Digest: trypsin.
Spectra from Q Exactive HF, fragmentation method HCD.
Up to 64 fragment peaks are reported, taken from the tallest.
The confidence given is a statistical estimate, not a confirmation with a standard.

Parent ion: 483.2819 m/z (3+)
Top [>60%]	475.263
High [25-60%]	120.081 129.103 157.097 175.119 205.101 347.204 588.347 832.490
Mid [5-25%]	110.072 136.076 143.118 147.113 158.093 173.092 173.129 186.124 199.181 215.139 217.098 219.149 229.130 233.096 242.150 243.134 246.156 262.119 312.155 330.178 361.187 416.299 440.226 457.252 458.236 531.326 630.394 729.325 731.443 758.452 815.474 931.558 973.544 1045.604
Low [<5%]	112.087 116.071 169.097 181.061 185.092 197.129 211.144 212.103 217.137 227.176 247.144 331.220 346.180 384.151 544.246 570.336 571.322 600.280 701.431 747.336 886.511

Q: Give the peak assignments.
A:
y1	175.119
y3	416.299
y4	531.326
y5	630.394
y6	731.443
y7	832.490
y8	931.558
y9	1045.604
b2	157.097
y1-NH3	158.093
a2	129.103
int VFN	361.187
imm(R-NH3)	112.087
imm(F)	120.081

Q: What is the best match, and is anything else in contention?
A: GVVFNVTTVDLKR (99%)

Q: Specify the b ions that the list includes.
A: b2.

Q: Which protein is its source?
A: Chloride intracellular channel protein 5 (Clic5, Q8BXK9), residues 46 to 58.

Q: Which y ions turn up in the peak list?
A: y1, y3, y4, y5, y6, y7, y8 and y9.

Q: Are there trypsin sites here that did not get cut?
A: 1 (after K12).